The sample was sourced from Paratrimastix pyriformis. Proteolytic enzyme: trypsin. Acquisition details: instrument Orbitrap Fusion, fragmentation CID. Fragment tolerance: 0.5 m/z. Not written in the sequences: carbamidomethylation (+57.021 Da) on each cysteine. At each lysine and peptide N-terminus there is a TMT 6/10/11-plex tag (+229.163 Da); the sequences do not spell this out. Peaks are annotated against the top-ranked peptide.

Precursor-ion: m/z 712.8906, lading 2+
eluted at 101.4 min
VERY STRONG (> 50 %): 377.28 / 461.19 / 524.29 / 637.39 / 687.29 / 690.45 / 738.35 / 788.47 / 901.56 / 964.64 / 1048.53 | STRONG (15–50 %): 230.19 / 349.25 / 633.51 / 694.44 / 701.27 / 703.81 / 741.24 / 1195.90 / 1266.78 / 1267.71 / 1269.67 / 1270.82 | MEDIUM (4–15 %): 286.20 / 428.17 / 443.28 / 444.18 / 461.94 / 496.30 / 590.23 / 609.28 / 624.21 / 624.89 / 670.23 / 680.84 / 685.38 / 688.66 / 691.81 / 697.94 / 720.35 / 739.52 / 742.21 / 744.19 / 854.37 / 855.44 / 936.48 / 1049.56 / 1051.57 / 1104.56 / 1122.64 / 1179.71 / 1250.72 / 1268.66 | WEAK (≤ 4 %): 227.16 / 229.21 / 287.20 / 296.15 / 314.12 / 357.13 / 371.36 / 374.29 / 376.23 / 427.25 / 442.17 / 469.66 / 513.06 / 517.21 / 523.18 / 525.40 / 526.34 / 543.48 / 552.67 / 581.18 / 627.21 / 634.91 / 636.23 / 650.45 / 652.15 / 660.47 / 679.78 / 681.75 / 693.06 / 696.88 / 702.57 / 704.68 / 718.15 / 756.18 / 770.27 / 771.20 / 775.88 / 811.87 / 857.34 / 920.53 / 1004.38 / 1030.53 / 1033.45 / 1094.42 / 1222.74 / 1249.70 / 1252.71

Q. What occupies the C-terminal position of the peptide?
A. R, that is, arginine.

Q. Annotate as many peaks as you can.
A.
374.29  y4
461.19  y5 +S
590.23  y6 +E
687.29  y7 +P
788.47  y8 +T
901.56  y9 +I
1048.53  y10 +F
377.28  b1 +F
524.29  b2 +F
637.39  b3 +I
738.35  b4 +T
964.64  b6 +PE
1051.57  b7 +S
1122.64  b8 +A
1179.71  b9 +G
1250.72  b10 +A
229.21  y2-NH3
286.20  y3-NH3
357.13  y4-NH3
443.28  y5-H2O
444.18  y5-NH3
670.23  y7-NH3
1030.53  y10-H2O
720.35  b4-H2O
1033.45  b7-H2O
1104.56  b8-H2O
349.25  a1
496.30  a2
609.28  a3
703.81  precursor-H2O++
525.40  b2 M+1
739.52  b4 M+1
1049.56  y10 M+1

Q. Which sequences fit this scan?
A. FFITPESAGAR
P(correct): 99%
Lower-ranked matches: none in contention

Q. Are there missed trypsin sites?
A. There are none.

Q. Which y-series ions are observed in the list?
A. y4, y5, y6, y7, y8, y9 and y10.

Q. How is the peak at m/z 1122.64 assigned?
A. mz=1122.64; ion=b8; description=the first 8 residues (FFITPESA), charge 1+